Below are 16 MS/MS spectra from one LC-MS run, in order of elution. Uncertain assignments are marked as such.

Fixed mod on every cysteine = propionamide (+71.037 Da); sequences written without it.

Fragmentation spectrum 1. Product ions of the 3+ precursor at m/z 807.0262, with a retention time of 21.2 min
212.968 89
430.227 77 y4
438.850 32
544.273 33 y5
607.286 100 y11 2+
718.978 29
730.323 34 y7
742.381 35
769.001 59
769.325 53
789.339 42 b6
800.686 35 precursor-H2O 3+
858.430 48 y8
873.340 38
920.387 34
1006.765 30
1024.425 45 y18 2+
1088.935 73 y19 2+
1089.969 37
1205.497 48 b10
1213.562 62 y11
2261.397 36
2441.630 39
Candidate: LKECEDASEEPEEKDANPGEK picked at isotope +1 [90%]
Mods: only the fixed ones

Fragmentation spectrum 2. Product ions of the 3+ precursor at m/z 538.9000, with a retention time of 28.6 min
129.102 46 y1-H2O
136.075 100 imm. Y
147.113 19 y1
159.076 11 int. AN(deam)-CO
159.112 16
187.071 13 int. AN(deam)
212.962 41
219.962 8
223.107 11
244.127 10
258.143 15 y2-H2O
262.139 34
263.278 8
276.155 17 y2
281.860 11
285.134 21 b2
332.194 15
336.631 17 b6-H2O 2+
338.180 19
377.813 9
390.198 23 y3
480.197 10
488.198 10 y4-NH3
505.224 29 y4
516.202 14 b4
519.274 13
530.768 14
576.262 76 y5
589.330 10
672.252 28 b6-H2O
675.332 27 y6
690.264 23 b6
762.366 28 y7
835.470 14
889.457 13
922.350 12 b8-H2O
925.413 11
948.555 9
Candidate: HFGCSSYSVAN(deam)NEK [80%]; else HFGCSSYSVANN(deam)EK [20%]

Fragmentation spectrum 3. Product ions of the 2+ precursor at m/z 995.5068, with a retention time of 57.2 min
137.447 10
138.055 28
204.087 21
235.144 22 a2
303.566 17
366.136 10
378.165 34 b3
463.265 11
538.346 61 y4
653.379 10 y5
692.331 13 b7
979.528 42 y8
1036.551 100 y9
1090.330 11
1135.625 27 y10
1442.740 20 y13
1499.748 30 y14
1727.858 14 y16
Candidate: YVDLGGSYVGPTQN(deam)HILR [98%]
Mods: deamidation on N14

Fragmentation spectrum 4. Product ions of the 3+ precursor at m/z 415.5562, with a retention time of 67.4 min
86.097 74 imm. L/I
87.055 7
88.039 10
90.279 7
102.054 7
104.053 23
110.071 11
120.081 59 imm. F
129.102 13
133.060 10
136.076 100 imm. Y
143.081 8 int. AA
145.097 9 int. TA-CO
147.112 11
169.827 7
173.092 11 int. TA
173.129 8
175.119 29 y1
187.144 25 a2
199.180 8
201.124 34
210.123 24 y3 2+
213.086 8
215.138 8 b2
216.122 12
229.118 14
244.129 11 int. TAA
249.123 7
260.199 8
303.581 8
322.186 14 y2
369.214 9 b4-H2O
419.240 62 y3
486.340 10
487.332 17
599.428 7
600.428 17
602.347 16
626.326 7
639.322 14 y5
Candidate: TITAAFGYPFR picked at isotope +1 [98%]
Mods: none

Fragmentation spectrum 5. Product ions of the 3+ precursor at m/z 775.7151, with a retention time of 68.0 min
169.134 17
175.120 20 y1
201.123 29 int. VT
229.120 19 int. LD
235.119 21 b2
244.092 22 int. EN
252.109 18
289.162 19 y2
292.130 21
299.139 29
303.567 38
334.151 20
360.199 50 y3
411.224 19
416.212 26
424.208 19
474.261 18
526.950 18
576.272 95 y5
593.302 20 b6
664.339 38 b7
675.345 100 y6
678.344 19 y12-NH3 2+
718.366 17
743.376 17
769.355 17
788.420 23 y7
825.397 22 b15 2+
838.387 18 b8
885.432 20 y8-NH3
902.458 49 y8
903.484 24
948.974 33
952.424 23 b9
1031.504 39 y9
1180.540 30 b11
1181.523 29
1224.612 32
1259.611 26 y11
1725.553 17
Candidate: HPSAVTACNLDLENLVTDANR picked at isotope +1 [99%]
Mods: only the fixed ones

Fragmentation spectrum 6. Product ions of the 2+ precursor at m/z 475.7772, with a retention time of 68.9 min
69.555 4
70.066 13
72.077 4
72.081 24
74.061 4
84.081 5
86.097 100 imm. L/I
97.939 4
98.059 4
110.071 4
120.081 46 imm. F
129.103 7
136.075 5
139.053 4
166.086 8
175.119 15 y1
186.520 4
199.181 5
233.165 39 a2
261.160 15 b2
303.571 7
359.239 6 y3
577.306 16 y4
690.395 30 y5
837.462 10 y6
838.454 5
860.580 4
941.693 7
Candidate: LFIW(diox)ALR [70%]; else LFIW(diox)AIR [15%]

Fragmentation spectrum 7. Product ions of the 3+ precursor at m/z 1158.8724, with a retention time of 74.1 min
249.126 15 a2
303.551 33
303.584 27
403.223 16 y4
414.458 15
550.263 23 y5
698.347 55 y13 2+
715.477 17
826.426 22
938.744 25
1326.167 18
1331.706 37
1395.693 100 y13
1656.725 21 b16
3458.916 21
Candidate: EFGSPDGVCLHSVDAAFTCPGSSQLYIM(ox)AGQK picked at isotope +1 [60%]

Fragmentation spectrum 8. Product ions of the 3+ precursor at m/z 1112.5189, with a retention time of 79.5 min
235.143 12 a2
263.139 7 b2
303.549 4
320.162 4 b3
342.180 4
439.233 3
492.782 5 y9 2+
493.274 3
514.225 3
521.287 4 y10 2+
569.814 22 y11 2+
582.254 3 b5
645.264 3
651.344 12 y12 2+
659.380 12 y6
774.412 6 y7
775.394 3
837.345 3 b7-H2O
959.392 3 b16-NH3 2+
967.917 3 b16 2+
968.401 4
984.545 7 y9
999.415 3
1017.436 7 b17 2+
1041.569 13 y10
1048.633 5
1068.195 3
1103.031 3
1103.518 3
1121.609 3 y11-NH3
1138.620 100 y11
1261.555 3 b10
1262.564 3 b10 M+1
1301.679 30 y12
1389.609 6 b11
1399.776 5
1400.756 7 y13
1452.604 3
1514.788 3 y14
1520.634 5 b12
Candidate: YVGFDSWDKYQMGDQNVYPGPIDNSGLLR picked at isotope +1 [98%]
Mods: none

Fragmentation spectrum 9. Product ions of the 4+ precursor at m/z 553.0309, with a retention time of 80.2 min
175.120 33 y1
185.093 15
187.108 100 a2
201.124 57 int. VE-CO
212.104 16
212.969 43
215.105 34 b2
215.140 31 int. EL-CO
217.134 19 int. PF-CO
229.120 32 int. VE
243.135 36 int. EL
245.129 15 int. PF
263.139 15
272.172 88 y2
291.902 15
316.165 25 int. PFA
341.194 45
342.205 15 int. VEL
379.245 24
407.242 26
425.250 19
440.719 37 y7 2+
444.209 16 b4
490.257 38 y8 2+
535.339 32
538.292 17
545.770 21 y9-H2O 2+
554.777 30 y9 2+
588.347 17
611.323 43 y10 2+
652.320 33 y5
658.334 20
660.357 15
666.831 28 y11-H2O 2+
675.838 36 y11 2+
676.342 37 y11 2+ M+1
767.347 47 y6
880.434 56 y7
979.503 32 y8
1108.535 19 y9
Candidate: DVQTPFAVELEVLDNHEPR picked at isotope +1 [99%]
Mods: none

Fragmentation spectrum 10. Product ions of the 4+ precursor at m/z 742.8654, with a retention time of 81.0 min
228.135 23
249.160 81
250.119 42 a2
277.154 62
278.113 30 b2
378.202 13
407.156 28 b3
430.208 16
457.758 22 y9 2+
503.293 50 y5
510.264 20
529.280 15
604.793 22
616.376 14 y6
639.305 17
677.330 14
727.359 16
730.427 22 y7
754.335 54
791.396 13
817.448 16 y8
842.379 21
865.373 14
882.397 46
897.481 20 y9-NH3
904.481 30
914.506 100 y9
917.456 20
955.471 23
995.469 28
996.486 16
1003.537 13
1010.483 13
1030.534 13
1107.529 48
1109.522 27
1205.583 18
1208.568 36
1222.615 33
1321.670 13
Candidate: NYEFMWNPHLGYILTCPSNLGTGLR picked at isotope +1 [85%]
Mods: only the fixed ones

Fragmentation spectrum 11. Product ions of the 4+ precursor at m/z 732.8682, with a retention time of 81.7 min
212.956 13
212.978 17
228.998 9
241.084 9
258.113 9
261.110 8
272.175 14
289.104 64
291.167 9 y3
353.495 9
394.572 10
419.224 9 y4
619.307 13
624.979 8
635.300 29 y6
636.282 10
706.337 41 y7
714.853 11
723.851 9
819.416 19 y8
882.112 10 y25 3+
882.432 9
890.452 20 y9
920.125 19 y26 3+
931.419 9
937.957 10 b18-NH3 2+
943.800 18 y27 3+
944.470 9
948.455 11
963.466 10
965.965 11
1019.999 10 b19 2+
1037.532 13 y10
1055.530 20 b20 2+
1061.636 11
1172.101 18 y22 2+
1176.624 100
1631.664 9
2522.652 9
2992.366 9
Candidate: VANDN(deam)APEHALRPGFLSTFALATDQGSK [45%]; else VAN(deam)DNAPEHALRPGFLSTFALATDQGSK [40%]

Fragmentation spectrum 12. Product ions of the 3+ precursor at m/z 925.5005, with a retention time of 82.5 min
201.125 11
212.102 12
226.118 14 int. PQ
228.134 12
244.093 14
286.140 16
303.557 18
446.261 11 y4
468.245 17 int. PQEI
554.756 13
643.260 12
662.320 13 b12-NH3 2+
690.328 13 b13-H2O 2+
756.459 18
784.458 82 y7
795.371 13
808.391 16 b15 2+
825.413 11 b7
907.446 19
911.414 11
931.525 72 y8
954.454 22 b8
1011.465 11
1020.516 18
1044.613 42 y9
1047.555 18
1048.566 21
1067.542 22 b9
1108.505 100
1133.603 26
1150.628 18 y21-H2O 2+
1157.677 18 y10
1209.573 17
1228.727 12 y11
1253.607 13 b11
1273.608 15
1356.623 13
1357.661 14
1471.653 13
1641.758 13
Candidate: SNRPQEIEIGESGFALLFPQIEGIK picked at isotope +2 [90%]
Mods: none

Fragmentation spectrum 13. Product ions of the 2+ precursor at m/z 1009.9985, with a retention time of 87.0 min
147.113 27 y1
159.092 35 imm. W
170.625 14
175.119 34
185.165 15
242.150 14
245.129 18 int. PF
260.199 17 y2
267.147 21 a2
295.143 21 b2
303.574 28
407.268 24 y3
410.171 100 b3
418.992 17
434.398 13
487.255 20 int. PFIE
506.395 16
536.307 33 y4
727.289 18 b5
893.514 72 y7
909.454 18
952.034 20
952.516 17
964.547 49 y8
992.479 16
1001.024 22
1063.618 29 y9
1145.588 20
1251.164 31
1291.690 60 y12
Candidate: FFDMWGGNVAPFIEFLK picked at isotope +1 [99%]
Mods: none

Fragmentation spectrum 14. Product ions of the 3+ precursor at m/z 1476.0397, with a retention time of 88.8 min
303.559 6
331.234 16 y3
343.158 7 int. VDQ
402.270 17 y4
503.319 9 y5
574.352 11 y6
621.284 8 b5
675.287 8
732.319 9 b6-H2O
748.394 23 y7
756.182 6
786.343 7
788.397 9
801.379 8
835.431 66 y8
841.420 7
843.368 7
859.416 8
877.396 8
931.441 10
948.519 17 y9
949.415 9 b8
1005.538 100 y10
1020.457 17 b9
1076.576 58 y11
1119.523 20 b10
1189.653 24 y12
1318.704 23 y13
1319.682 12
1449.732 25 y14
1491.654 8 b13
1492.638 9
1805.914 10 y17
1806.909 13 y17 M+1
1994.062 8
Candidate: YLSQEEAQAVDQELFNEYQFSVDQLMELAGLSCATAIAK picked at isotope +2 [80%]

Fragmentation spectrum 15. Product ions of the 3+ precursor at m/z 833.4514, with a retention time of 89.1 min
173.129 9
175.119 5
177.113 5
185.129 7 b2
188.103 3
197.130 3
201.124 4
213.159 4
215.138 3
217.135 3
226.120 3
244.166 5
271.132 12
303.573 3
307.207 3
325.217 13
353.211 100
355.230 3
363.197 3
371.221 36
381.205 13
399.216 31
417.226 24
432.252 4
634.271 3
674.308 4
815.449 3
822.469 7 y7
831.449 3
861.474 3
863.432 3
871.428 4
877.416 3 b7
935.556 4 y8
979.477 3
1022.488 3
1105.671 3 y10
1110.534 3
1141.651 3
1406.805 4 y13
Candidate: AIVWDEYLTGPFGLIAQYSLLK picked at isotope +1 [85%]
Mods: none

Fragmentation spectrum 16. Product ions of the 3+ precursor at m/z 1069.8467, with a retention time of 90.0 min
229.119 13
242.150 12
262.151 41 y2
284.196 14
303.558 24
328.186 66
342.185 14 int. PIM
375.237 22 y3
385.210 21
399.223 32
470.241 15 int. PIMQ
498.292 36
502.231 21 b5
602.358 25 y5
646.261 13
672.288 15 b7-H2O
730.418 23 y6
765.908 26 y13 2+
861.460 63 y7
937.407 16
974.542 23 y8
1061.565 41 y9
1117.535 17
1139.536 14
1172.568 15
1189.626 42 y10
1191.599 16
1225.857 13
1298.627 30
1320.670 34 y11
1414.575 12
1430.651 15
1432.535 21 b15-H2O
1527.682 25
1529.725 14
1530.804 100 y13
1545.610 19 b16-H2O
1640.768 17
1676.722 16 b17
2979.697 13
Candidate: AMEGLGMDEGDGEGTILPIMQSIMQNLLSR picked at isotope +1 [90%]
Mods: none

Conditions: The sample was obtained from Bos taurus. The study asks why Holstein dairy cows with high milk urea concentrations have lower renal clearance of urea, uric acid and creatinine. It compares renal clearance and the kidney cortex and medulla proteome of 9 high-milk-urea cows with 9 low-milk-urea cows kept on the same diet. Experimental condition: strain: German Holstein; material: kidney cortex and medulla; medium: total mixed ration, 15% crude protein. Digestion was done with trypsin. Instrument | Q Exactive HF.